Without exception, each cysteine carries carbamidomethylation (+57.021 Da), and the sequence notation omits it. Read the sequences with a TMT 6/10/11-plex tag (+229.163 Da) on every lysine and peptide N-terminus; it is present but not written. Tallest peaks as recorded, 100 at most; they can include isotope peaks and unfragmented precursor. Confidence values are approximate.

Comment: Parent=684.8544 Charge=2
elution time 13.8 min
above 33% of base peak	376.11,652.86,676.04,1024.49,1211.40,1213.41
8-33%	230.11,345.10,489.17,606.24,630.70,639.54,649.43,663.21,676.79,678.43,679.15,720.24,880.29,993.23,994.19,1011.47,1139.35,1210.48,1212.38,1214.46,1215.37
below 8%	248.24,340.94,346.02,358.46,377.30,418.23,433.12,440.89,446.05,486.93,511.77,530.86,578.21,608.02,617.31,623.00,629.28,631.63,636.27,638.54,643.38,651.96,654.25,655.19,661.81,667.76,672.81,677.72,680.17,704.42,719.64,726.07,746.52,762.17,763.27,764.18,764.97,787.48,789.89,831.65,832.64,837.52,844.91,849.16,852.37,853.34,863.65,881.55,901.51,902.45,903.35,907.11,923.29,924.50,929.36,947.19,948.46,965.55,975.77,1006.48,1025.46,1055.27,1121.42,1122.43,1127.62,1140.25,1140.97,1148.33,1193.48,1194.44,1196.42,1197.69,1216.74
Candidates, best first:
1. DTCNCIK - very high
Elemental formula: C50[13C]8H99N13[15N]2O18S2 | Mass error: -0.0 ppm | Matched intensity: 37% | Bonds covered: 5 of 6 | Measured neutral mass: 1367.694 Da | Order not fixed by the main ion series: T2-C3
Explained peaks: 676.04 p-H2O^2, 376.11 y1, 1024.49 y6, 676.79 p-NH3^2, 345.10 b1, 993.23 b6, 880.29 b5, 649.43 y3, 606.24 b3, 489.17 y2, 994.19 b6 iso1, 720.24 b4, 1025.46 y6 iso1, 763.27 y4, 377.30 y1 iso1, 418.23 a2, 578.21 a3, 764.18 y4 iso1, 1006.48 y6-H2O

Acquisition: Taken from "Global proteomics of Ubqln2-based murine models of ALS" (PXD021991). Species listed for the study: Homo sapiens and Mus musculus. Recorded for this sample: material: hippocampus; tmt channels: Ubqln2 knockout and wild type littermates mixed; method: TMT10-plex SPS-MS3, Orbitrap Fusion; fraction: 1. Protease used: trypsin. Fragmentation: CID. Fragments were measured at unit resolution, so match them within 0.5 m/z.